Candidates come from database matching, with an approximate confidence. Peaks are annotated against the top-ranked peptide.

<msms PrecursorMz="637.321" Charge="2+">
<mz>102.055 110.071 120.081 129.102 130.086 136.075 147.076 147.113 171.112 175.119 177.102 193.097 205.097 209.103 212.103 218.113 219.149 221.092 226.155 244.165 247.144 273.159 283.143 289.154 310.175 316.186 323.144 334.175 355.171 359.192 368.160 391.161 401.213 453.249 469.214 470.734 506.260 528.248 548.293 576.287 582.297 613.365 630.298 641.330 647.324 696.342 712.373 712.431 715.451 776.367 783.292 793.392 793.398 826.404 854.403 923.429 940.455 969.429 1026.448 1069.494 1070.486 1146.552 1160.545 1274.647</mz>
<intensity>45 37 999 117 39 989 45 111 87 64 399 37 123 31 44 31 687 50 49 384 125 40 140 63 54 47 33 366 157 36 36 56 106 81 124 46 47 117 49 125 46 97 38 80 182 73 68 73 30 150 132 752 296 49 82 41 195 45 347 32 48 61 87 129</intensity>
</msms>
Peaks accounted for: 147.08 = y(1) +Q, 218.11 = y(2) +A, 355.17 = y(3) +H, 469.21 = y(4) +N, 582.30 = y(5) +I, 696.34 = y(6) +N, 793.39 = y(7) +P, 940.46 = y(8) +F, 470.73 = y(8)²⁺, 1160.55 = y(10) +GY, 171.11 = b(2) +IG, 334.18 = b(3) +Y, 283.14 = y(5)-NH3²⁺, 776.37 = y(7)-NH3, 923.43 = y(8)-NH3, 193.10 = internal GY-CO, 209.10 = internal HA, 212.10 = internal PN, 221.09 = internal GY, 323.14 = internal NHA, 368.16 = internal GYF, 576.29 = internal PNINH, 647.32 = internal PNINHA, 110.07 = immonium H, 120.08 = immonium F, 136.08 = immonium Y
Peptide: IGYFPNINHAQ
Confidence: very strong, 99%
Runners-up: none found
Elemental formula: C59H84N16O16
Calculated mass: 1272.6251 Da
Matched intensity: 52%
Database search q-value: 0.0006
Protein match: ABC uptake transporter, substrate-binding protein (NVIE_024150, A0A060HND3)
Organism: Nitrososphaera viennensis
Termini: one end was not made by the enzyme

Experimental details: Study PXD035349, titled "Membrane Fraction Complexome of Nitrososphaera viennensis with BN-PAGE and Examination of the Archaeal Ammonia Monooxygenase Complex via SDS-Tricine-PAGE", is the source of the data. Sampled organism(s): Nitrososphaera viennensis EN76. The sample: strain: EN76; material: membrane fraction; medium: freshwater medium with ammonium chloride and pyruvate; setting: continuous bioreactor culture; extract: n-dodecyl-beta-D-maltoside solubilised membrane proteins, gel bands. The sample was digested using trypsin. Instrument = Q Exactive HF. Fragments with a clear isotope pattern were recalculated as singly charged ions.